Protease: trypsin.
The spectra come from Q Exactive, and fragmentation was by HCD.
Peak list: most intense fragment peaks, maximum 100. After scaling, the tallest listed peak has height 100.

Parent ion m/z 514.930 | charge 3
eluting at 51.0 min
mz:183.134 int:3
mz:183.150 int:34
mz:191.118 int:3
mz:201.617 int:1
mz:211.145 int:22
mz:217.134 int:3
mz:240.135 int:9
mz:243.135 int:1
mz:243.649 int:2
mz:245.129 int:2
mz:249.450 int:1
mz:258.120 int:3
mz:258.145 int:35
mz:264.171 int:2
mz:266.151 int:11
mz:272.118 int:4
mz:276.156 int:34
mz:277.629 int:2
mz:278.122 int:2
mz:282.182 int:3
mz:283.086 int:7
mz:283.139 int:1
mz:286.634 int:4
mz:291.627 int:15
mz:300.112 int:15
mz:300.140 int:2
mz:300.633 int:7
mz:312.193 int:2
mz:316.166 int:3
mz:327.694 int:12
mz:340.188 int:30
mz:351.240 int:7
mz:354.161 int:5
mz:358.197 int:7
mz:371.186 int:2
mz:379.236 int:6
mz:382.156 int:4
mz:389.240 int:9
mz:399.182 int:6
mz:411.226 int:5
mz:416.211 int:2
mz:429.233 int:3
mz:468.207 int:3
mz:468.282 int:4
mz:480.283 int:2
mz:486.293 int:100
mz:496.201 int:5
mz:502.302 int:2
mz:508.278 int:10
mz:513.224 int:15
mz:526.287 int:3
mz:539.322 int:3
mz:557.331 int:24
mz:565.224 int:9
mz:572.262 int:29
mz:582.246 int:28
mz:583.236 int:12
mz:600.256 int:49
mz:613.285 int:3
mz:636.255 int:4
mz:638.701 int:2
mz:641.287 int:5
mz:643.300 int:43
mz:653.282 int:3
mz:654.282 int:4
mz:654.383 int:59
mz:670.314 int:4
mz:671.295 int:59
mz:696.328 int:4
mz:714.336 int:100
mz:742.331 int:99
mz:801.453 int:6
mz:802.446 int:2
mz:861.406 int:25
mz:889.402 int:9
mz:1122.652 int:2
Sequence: C(+39.99)RVNSAAFPAPIEK 75%
Neutral mass: 1541.768 Da
Peak assignments:
| m/z | ion |
|---|---|
| 714.336 | a7 |
| 486.293 | y4 |
| 742.331 | b7 |
| 654.383 | y6 |
| 671.295 | b6 |
| 600.256 | b5 |
| 643.300 | a6 |
| 258.145 | y2-H2O |
| 183.150 | internal PI-CO |
| 276.156 | y2 |
| 340.188 | internal PIE |
| 572.262 | a5 |
| 582.246 | b5-H2O |
| 861.406 | a8 |
| 557.331 | y5 |
| 211.145 | internal PI |
| 513.224 | b4 |
| 300.112 | b2 |
| 291.627 | b5-H2O²⁺ |
| 327.694 | y6²⁺ |
| 583.236 | b5-NH3 |
| 266.151 | internal PAP |
| 508.278 | internal PAPIE |
| 389.240 | y3 |
| 889.402 | b8 |
| 283.086 | b2-NH3 |
| 300.633 | b5²⁺ |
| 399.182 | b3 |
| 801.453 | y7 |
| 379.236 | internal PAPI |
| 411.226 | internal APIE |
| 496.201 | b4-NH3 |
| 468.282 | y4-H2O |
| 382.156 | b3-NH3 |
| 272.118 | a2 |
| 653.282 | b6-H2O |
| 282.182 | internal API |
| 217.134 | internal FP-CO |
| 539.322 | y5-H2O |
| 316.166 | internal AFP |
| 371.186 | a3 |
| 243.649 | y4²⁺ |
| 245.129 | internal FP |
| 243.135 | internal IE |